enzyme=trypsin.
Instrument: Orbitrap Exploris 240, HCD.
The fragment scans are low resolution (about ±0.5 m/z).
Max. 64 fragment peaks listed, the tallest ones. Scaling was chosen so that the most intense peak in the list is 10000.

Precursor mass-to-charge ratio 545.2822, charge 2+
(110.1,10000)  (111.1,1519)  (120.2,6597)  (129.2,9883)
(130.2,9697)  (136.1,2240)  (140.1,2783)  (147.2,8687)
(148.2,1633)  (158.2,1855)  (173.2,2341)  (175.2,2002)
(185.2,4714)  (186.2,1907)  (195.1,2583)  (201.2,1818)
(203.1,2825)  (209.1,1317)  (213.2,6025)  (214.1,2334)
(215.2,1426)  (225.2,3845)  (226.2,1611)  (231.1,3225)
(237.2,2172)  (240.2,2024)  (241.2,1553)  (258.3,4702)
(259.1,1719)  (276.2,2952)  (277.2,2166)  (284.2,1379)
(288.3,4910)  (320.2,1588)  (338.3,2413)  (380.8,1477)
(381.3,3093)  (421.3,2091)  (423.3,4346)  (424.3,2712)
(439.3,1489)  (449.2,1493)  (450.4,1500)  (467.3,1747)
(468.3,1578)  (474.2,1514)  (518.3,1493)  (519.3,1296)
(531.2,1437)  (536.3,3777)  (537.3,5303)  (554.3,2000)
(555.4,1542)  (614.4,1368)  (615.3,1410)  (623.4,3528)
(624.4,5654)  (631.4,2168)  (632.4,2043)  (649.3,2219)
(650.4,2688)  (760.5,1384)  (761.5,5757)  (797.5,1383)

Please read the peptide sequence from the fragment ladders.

Neutral precursor mass: 1088.550 Da, from m/z 545.2822 at charge 2+.

The y-ion series, read from the C-terminus, with a start of 19.018 (water plus a proton):
y1 147.2: +128.2 = K/Q
y2 276.2: +129.0 = E
y3 423.3: +147.1 = F
y5 623.4: +200.1 = perhaps A + E, or C + P, or L/I + S, or T + V (order unknown)
y6 760.5: +137.1 = H
Interval from the last y ion to the full peptide (MH+): 329.1 = an unresolved gap

From the N-terminus, the b series, with one proton (1.007) as its origin:
b2 231.1: +230.1 = perhaps D + D, or E + T, or M + V (order unknown)
b4 467.3: +236.2 = perhaps H + V (order unknown)
b5 554.3: +87.0 = S

From b 231.1, y 760.5 and the neutral mass: 99.0 = V
From b 554.3, y 423.3 and the neutral mass: 113.0 = L/I

Reading, N- to C-terminus: <gap 230.1>VHSLFE(K/Q) (unresolved stretches are given as masses). Each L may be isoleucine.

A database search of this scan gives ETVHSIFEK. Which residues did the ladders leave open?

230.1 Da is ET, whose residues add up to 230.090.
Its calculated mass is 1088.550 Da, and the precursor gives 1088.550.

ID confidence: 0.99
Fragment assignments: 110.1 immonium H, 120.2 immonium F, 129.2 y1-H2O, 147.2 y1, 203.1 a2, 213.2 b2-H2O, 231.1 b2, 276.2 y2, 380.8 y6²⁺, 423.3 y3, 449.2 b4-H2O, 467.3 b4, 518.3 y4-H2O, 554.3 b5, 623.4 y5, 649.3 b6-H2O, 760.5 y6